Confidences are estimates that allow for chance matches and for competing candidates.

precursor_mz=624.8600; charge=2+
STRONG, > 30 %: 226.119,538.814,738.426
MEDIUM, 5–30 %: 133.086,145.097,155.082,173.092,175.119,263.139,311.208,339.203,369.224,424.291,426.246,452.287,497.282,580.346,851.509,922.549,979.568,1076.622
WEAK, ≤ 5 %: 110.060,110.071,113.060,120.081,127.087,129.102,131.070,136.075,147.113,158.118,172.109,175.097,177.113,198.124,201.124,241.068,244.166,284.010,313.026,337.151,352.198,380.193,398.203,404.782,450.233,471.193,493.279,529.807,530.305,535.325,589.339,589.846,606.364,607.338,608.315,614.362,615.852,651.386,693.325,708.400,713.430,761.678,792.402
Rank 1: ATPGALLQAGPPR
Posterior probability: 90%
Close rivals: none close
Modified residues: none | Chemical formula: C55H93N17O16 | Calculated mass: 1247.6986 Da | Error: +5.5 ppm | Bond coverage: 10 of 12 | Taxon: Homo sapiens | Precursor neutral mass: 1247.705 Da | Order taken from the database: L7-Q8
Ions assigned:
- y(1) +R, 175.119
- y(3) +PP, 369.224
- y(4) +G, 426.246
- y(5) +A, 497.282
- y(7) +LQ, 738.426
- y(8) +L, 851.509
- y(9) +A, 922.549
- y(10) +G, 979.568
- y(11) +P, 1076.622
- y(11)^2, 538.814
- y(12)^2 +T, 589.339
- b(2) +AT, 173.092
- b(5) +PGA, 398.203
- y(3)-NH3, 352.198
- y(6)-NH3, 608.315
- y(11)-NH3^2, 530.305
- b(2)-H2O, 155.082
- b(5)-H2O, 380.193
- b(6)-H2O, 493.279
- b(7)-H2O, 606.364
- a(2), 145.097
- precursor-H2O^2, 615.852
- int PGA, 226.119
- int PGAL, 339.203
- int PGALL, 452.287
- int PGALLQ, 580.346
- y(12)^2+i, 589.846

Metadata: Species: Homo sapiens. Spectra were acquired by HCD fragmentation.